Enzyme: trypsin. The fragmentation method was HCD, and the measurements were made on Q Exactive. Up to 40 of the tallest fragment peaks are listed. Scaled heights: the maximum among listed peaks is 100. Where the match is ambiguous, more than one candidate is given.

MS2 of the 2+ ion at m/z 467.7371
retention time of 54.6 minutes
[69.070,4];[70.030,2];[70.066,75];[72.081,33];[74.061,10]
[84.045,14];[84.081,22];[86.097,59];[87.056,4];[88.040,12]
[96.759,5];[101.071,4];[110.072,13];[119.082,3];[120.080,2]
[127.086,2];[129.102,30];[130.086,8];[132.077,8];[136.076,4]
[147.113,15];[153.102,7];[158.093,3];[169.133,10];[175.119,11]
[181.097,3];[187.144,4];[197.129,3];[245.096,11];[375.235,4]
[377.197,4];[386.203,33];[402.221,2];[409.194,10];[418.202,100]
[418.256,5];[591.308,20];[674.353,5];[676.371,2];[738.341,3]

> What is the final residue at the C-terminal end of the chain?
Arginine [R].

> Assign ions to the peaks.
mz,ion
175.119,y1 +R
375.235,y3 +SI
591.308,y5 +TD
738.341,y6 +M(ox)
418.202,y7^2 +P
197.129,b2 +VP
158.093,y1-NH3
386.203,y7-CH4SO^2
409.194,y7-H2O^2
169.133,a2
245.096,int PM(ox)
70.066,immonium P
72.081,immonium V
74.061,immonium T
86.097,immonium L/I
88.040,immonium D

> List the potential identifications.
#1 VPM(ox)TDSIR (0.98)

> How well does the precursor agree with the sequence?
theoretical_mz=467.7368; error=+0.7 ppm.

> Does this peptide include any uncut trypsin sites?
It has none.

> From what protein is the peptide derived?
Calcium-transporting ATPase (TRIADDRAFT_28963, B3S4L8, Trichoplax adhaerens), residues 540 to 547.